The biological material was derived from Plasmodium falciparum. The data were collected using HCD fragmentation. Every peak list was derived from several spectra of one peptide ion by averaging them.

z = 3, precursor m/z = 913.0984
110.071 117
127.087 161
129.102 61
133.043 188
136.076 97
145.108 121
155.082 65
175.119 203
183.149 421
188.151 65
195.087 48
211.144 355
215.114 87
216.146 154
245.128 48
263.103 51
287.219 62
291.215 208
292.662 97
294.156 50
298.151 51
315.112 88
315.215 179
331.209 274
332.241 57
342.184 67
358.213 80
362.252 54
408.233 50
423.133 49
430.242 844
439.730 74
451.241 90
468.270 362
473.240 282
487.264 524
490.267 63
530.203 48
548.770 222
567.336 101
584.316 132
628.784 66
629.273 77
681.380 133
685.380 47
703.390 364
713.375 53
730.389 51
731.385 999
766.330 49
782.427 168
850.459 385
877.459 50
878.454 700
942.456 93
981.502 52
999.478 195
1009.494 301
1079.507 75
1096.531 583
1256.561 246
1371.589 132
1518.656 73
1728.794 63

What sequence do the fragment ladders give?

The 3+ precursor ion, m/z 913.0984, has neutral mass 2736.273 Da.

Starting from water plus a proton (19.018), the y series reads from the C-terminus:
y1 175.119: +156.101 = R
y? 331.209: +156.090 = a gap, perhaps R, or G + V
y? 468.270: +137.061 = H
y? 567.336: +99.066 = V
y? 681.380: +114.044 = N
y? 782.427: +101.047 = T
y? 942.456: +160.029 = a gap, perhaps C + G
y? 999.478: +57.022 = G
y? 1096.531: +97.053 = P
y? 1256.561: +160.030 = a gap, perhaps C + G
y? 1371.589: +115.028 = D
y? 1518.656: +147.067 = F
y? 1728.794: +210.138 = a gap, perhaps L/I + P
Step from the final y ion to the whole peptide (MH+): 1008.49 = a stretch of undetermined residues

Here is the b series, read from the N-terminus and starting from a proton (1.007):
b1 216.146: +215.139 = A with the terminal +144.10
b2 315.215: +99.069 = V
b3 430.242: +115.027 = D
b4 487.264: +57.022 = G
b5 584.316: +97.052 = P
b6 731.385: +147.069 = F
b7 878.454: +147.069 = F
b8 1009.494: +131.040 = M

That gives (+144.10)-AVDGPFFM[210.138 Da]FD[160.030 Da]PG[160.029 Da]TNVH[156.090 Da]R; these steps do not settle the rest.

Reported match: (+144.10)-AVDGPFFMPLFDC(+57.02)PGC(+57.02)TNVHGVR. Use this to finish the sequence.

210.138 Da is PL, whose residues add up to 210.137.
160.030 Da is C(+57.02), whose residues add up to 160.031.
160.029 Da is C(+57.02), whose residues add up to 160.031.
156.090 Da is GV, whose residues add up to 156.090.
Total: 2736.273 Da calculated, 2736.273 Da from the precursor.

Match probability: 99%
What each peak is:
y1: 175.12
y3: 331.21
y4: 468.27
y5: 567.34
y6: 681.38
y7: 782.43
y8: 942.46
y9: 999.48
y10: 1096.53
y10(2+): 548.77
y11: 1256.56
y11(2+): 628.78
y12: 1371.59
y13: 1518.66
y15: 1728.79
b1: 216.15
b2: 315.22
b3: 430.24
b4: 487.26
b5: 584.32
b6: 731.39
b7: 878.45
b8: 1009.49
y4-NH3: 451.24
y10-NH3: 1079.51
b6-H2O: 713.38
a1: 188.15
a2: 287.22
a6: 703.39
a7: 850.46
a8: 981.50
GP-CO internal: 127.09
GP internal: 155.08
PL-CO internal: 183.15
HG internal: 195.09
PL internal: 211.14
PF internal: 245.13
FD internal: 263.10
VHG internal: 294.16
C(+57.02)PG internal: 315.11
MPL internal: 342.18
PLF internal: 358.21
FDC(+57.02) internal: 423.13
PLFD internal: 473.24
PGC(+57.02)TN internal: 530.20
PGC(+57.02)TNV internal: 629.27
immonium H: 110.07
immonium C(cam): 133.04
cleaved tag: 145.11